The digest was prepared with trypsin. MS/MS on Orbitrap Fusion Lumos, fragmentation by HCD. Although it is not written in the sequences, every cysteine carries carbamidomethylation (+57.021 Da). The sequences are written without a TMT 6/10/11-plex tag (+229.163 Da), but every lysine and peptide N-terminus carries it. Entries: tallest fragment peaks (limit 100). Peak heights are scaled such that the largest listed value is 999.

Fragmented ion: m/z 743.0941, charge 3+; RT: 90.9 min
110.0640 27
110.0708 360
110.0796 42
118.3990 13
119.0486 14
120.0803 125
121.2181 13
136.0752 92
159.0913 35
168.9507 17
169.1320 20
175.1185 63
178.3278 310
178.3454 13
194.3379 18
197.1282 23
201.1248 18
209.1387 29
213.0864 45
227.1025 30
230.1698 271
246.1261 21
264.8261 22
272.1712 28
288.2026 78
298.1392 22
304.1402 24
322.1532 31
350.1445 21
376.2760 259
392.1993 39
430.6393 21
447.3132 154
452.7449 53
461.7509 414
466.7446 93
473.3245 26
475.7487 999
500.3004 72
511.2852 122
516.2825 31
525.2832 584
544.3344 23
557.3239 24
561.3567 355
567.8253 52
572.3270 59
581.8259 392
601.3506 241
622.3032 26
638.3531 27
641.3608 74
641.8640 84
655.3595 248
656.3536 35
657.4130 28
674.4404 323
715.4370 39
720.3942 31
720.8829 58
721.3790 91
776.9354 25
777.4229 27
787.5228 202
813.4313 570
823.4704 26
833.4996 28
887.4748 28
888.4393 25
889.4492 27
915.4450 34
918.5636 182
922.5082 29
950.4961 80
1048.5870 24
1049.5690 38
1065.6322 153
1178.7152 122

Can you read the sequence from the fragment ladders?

For precursor m/z 743.0941 and charge 3+: neutral mass 2226.260 Da.

y ladder, read from the C-terminal end, beginning with water plus a proton (19.018):
y1 376.2760: +357.2582 = K(+229.16)
y2 447.3132: +71.0372 = A
y3 561.3567: +114.0435 = N
y4 674.4404: +113.0837 = L/I
y5 787.5228: +113.0824 = L/I
y6 918.5636: +131.0408 = M
y7 1065.6322: +147.0686 = F
y8 1178.7152: +113.0830 = L/I
Going from the last y ion to the whole peptide (MH+): 1048.55 = a gap of unknown composition

b fragments, read from the N-terminus, starting with one proton (1.007):
b? 500.3004: +499.2931 = a gap, perhaps N + R, after taking off the terminal +229.16
b? 601.3506: +101.0502 = T
b? 813.4313: +212.0807 = a gap, perhaps D + P
b? 950.4961: +137.0648 = H
b? 1049.5690: +99.0729 = V

These singly charged ions give only part of the sequence: (499.2931 Da)T(212.0807 Da)HVLFMLLNAK. L is written for L/I.

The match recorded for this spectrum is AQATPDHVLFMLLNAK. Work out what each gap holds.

499.2931: [+229.1629]-AQA, 499.296 by calculation
212.0807: PD, 212.080 by calculation
Whole peptide: calculated 2226.260 Da, measured 2226.260.

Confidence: firm
Labelled peaks:
475.7487,b7++
525.2832,b8++
813.4313,b6
581.8259,b9++
110.0708,imm H
561.3567,y3
674.4404,y4
230.1698,cleaved tag
376.2760,y1
655.3595,b10++
601.3506,b4
787.5228,y5
918.5636,y6
447.3132,y2
1065.6322,y7
120.0803,imm F
1178.7152,y8
466.7446,b7-H2O++
721.3790,b11++ 13C
950.4961,b7
500.3004,b3
720.8829,b11++
213.0864,PD internal
392.1993,LFM internal
1049.5690,b8
516.2825,b8-H2O++
657.4130,y4-NH3
777.4229,b12++
544.3344,y3-NH3
350.1445,PDH internal